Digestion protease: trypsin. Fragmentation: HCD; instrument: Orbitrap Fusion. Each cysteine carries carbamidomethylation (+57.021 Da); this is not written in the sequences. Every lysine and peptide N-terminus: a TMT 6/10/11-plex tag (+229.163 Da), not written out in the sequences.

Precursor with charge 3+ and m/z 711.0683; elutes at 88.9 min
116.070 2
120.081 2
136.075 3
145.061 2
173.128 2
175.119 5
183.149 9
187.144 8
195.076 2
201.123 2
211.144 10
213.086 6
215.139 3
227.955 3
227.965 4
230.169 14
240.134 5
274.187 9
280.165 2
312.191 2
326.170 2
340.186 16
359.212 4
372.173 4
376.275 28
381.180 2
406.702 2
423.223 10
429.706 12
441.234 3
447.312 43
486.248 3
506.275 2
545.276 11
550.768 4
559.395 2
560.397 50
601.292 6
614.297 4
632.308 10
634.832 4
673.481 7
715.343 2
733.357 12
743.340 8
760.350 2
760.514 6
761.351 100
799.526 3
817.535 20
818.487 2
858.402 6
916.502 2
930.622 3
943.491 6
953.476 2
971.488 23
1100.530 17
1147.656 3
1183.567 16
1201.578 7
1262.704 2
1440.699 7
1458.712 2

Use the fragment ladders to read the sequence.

The neutral mass is 2130.183 Da for the 3+ precursor at m/z 711.0683.

From the C-terminus, the y series, with water plus one proton (19.018) as its origin:
y1 376.275: +357.257 = K(+229.16)
y2 447.312: +71.037 = A
y3 560.397: +113.085 = L/I
y4 673.481: +113.084 = L/I
y5 760.514: +87.033 = S
y6 817.535: +57.021 = G
y7 930.622: +113.087 = L/I
From the last y ion to the whole peptide (MH+): 1200.57 = a gap, not read here

b ladder (N-terminus first), start = proton (1.007):
b1 359.212: +358.205 = E with the terminal +229.16
b ion 545.276: +186.064 = a gap that may be W, or A + D, or E + G (this step gives no order)
b ion 632.308: +87.032 = S
b ion 761.351: +129.043 = E
b ion 858.402: +97.051 = P
b ion 971.488: +113.086 = L/I
b ion 1100.530: +129.042 = E
b ion 1201.578: +101.048 = T
b ion 1458.712: +257.134 = a gap that may be A + W, or R + T (this step gives no order)

What the steps support is E[186.064 Da]SEPLETLGSLLAK; they leave the rest open. Mass does not tell L from I, so L stands for either.

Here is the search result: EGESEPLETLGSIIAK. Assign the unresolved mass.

GE accounts for the 186.064 gap (calc. 186.064).
Its calculated mass is 2130.183 Da, and the precursor gives 2130.183.

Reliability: 0.99
Explained peaks: b5 at 761.351 | y3 at 560.397 | y2 at 447.312 | y1 at 376.275 | b7 at 971.488 | y6 at 817.535 | b8 at 1100.530 | b9-H2O at 1183.567 | internal EPL at 340.186 | tag ion at 230.169 | a5 at 733.357 | b3 at 545.276 | b4 at 632.308 | internal PL at 211.144 | internal PL-CO at 183.149 | b5-H2O at 743.340 | internal TL-CO at 187.144 | b12-H2O at 1440.699 | b9 at 1201.578 | y4 at 673.481 | y5 at 760.514 | b6 at 858.402 | a7 at 943.491 | b4-H2O at 614.297 | b1 at 359.212 | internal TL at 215.139 | y6-H2O at 799.526 | internal PLET at 441.234 | y7 at 930.622 | b7-H2O at 953.476 | internal GS at 145.061 | internal SI-CO at 173.128 | internal SI at 201.123 | b12 at 1458.712